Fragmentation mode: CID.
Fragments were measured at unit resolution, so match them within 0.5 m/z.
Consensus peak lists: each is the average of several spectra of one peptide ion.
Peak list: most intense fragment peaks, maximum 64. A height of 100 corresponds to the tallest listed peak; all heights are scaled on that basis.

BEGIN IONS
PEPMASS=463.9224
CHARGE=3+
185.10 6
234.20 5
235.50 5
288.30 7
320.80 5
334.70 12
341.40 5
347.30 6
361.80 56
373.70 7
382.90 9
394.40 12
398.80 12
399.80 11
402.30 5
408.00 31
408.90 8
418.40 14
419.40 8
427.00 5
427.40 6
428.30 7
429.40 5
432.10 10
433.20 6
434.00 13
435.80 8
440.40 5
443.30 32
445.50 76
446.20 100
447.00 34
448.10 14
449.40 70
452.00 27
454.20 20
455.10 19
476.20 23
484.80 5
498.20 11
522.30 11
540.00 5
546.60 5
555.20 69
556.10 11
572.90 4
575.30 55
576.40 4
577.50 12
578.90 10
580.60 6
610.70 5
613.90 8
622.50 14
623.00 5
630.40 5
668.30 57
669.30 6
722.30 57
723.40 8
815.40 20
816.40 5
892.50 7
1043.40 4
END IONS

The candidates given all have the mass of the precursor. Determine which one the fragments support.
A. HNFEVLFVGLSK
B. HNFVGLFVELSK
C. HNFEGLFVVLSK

B fits best.

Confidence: high
Fragment ions: {"y_2": 234.20, "y_5^2": 288.30, "b_6^2": 334.70, "y_3": 347.30, "y_6^2": 361.80, "b_7^2": 408.00, "y_7^2": 418.40, "y_4": 476.20, "b_4": 498.20, "b_9^2": 522.30, "b_5": 555.20, "b_5 isotope": 556.10, "y_5": 575.30, "y_5 isotope": 576.40, "b_10^2": 578.90, "b_11^2": 622.50, "b_6": 668.30, "b_6 isotope": 669.30, "y_6": 722.30, "y_6 isotope": 723.40, "b_7": 815.40, "b_7 isotope": 816.40, "y_8": 892.50, "b_9": 1043.40}